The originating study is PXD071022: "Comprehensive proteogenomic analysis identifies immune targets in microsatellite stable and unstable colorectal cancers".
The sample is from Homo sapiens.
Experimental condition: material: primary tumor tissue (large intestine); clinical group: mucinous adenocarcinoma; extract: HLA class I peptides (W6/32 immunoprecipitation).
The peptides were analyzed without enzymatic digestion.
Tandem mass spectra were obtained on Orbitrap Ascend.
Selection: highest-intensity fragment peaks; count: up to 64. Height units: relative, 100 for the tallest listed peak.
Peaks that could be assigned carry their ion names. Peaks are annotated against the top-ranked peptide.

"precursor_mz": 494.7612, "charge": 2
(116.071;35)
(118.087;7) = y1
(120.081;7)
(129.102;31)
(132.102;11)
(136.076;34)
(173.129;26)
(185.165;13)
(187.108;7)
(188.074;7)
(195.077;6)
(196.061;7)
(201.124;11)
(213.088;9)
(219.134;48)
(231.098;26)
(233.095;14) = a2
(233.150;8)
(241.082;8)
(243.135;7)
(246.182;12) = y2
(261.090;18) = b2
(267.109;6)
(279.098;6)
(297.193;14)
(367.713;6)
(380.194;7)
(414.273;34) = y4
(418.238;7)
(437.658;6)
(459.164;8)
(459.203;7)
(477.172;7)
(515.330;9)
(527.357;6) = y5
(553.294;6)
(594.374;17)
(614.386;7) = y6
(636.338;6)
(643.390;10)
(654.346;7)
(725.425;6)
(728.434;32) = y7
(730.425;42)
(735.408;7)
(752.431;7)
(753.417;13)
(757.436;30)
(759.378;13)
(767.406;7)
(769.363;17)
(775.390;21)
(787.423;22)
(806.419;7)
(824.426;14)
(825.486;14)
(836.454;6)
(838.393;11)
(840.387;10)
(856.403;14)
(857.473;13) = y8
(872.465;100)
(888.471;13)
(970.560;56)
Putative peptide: MENSLPAKV [fairly high]
Formula: C42H73N11O14S
Theoretical neutral mass: 987.5059 Da
Share of listed intensity explained: 14%
Backbone bonds with an ion: 7 of 8
Organism: Homo sapiens
Observed mass: 987.508 Da
Residues the ladder does not order: P6-A7